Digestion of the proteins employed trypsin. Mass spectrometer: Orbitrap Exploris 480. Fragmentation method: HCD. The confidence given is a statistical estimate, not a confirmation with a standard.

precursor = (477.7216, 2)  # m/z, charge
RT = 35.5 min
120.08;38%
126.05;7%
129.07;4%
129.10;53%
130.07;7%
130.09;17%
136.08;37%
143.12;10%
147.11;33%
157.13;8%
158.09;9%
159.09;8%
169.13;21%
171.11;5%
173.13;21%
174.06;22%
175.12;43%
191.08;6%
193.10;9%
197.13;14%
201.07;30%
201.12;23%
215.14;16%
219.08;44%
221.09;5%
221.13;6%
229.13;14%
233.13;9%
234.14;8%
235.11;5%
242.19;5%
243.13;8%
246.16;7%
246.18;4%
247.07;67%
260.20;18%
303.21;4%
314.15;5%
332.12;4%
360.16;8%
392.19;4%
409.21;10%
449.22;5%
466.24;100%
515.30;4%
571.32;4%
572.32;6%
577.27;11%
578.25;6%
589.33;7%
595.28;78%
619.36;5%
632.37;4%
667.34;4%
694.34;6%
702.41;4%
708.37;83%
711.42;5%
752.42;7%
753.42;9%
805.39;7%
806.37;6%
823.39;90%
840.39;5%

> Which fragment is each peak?
175.12 is y1+ +R, 246.16 is y2+ +A, 409.21 is y3+ +Y, 466.24 is y4+ +G, 595.28 is y5+ +E, 708.37 is y6+ +L, 823.39 is y7+ +D, 247.07 is b2+ +MD, 360.16 is b3+ +L, 158.09 is y1-NH3+, 229.13 is y2-NH3+, 392.19 is y3-NH3+, 577.27 is y5-H2O+, 578.25 is y5-NH3+, 805.39 is y7-H2O+, 806.37 is y7-NH3+, 219.08 is a2+, 193.10 is internal GY-CO, 215.14 is internal LE-CO, 221.09 is internal GY, 235.11 is internal YA, 243.13 is internal LE, 136.08 is imm Y

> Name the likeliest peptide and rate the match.
MDLEGYAR
Reliability: very strong, 99%

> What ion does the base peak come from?
m/z 466.24 is due to y4+, that is, the last 4 residues (GYAR), charge 1+.